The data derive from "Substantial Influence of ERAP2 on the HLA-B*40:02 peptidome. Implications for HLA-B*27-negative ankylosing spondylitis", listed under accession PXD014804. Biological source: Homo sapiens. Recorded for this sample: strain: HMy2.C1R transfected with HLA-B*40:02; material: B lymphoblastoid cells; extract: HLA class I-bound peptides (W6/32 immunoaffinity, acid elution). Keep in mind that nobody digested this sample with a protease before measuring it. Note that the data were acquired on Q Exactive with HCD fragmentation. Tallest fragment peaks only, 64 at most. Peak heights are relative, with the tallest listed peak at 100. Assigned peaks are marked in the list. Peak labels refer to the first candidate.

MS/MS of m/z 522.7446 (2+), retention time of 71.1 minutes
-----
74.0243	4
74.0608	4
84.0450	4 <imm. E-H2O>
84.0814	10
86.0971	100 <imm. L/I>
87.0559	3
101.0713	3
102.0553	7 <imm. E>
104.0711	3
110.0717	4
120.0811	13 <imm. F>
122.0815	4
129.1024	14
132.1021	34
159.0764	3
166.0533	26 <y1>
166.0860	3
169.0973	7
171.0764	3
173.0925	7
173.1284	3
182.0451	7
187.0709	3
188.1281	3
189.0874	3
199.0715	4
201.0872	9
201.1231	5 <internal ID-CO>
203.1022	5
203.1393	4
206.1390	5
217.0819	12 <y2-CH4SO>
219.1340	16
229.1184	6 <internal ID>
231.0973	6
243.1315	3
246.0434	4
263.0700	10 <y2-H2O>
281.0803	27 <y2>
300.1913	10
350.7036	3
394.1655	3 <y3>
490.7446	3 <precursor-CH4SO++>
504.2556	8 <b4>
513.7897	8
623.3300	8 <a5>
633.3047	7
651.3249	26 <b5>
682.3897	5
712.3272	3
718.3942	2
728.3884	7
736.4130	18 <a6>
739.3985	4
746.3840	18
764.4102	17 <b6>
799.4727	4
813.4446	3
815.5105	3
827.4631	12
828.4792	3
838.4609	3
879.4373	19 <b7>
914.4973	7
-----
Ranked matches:
  REFAFIDM(+15.99) [99%]
PTMs: oxidation on M8 | Calculated mass: 1043.4746 Da | Explained intensity: 52% | Source protein: Gasdermin-E (GSDME, O60443) | Protein positions: 261-268 | Species: Homo sapiens | Neutral mass: 1043.475 Da